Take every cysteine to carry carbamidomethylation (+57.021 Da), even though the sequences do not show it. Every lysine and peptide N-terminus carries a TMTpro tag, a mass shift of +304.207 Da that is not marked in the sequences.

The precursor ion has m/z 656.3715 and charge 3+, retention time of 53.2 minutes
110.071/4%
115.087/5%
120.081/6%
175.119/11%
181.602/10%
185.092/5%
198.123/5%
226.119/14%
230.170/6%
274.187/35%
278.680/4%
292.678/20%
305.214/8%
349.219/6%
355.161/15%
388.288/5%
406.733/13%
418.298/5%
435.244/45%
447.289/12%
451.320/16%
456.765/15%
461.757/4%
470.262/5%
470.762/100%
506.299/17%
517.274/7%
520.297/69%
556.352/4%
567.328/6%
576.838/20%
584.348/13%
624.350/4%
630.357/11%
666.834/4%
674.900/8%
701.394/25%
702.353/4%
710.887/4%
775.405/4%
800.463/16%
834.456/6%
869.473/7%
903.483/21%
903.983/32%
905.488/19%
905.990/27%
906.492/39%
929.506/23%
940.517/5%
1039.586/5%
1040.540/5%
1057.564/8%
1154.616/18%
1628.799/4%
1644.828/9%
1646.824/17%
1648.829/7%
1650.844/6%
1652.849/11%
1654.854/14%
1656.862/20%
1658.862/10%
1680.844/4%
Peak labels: none
Putative IDs: no confident match

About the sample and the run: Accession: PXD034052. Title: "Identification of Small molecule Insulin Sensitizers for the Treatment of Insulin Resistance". Sampled organism(s): Mus musculus. Reduction, alkylation, SP3 cleanup, trypsin/Lys-C digestion, TMTpro-16plex labelling, pooling, basic pH reverse-phase fractionation (24 fractions, 12 analysed), stage-tip desalting, LC-MS/MS on Orbitrap Eclipse. Experimental condition: multiplex: pooled TMTpro-16plex channels of mixed experimental conditions. Protease for the digest: trypsin. Acquired on Orbitrap Eclipse with HCD.